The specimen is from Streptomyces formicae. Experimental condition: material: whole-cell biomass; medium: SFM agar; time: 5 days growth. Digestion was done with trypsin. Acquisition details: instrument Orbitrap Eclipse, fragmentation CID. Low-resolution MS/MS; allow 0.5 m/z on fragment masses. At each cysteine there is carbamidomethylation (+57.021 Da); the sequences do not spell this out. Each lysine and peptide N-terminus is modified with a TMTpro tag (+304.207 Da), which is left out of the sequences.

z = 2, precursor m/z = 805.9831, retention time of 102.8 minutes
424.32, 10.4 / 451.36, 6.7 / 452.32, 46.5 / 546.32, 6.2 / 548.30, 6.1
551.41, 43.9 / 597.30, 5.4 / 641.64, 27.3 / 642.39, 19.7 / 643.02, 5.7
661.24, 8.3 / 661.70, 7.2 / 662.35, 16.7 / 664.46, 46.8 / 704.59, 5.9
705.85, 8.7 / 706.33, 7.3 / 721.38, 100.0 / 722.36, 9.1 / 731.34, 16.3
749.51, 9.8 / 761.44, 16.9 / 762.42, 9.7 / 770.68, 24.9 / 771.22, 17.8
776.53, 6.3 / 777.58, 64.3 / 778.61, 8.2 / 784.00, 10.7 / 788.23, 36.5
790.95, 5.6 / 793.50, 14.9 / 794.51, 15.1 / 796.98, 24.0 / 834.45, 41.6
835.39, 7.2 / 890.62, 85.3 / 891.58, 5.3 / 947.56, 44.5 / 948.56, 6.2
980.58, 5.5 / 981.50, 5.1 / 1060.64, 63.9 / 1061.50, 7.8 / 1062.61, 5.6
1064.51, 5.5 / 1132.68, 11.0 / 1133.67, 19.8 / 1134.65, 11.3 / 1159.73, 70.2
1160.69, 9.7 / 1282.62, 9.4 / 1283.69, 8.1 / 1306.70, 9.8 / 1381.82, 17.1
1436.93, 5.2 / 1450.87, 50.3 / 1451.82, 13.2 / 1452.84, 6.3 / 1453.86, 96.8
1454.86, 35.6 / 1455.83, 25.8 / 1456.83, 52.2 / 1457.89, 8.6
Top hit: FVLLLPGTSFGR
Reliability: 0.99
Mods: only the fixed ones; Calculated monoisotopic mass: 1609.9517 Da; Matched intensity: 50%; Source protein: Fungal lipase-type domain-containing protein (KY5_0436c, A0A291Q1U2); Species: Streptomyces formicae; Precursor neutral mass: 1609.952 Da; Order not fixed by the main ion series: P6-G11
Fragment ions: 424.32 -> a1; 452.32 -> b1; 551.41 -> b2; 664.46 -> b3; 721.38 -> y7; 722.36 -> y7 iso1; 749.51 -> a4; 777.58 -> b4; 778.61 -> b4 iso1; 796.98 -> prec-H2O^2; 834.45 -> y8; 835.39 -> y8 iso1; 890.62 -> b5; 891.58 -> b5 iso1; 947.56 -> y9; 948.56 -> y9 iso1; 1060.64 -> y10; 1061.50 -> y10 iso1; 1159.73 -> y11; 1160.69 -> y11 iso1; 1436.93 -> b11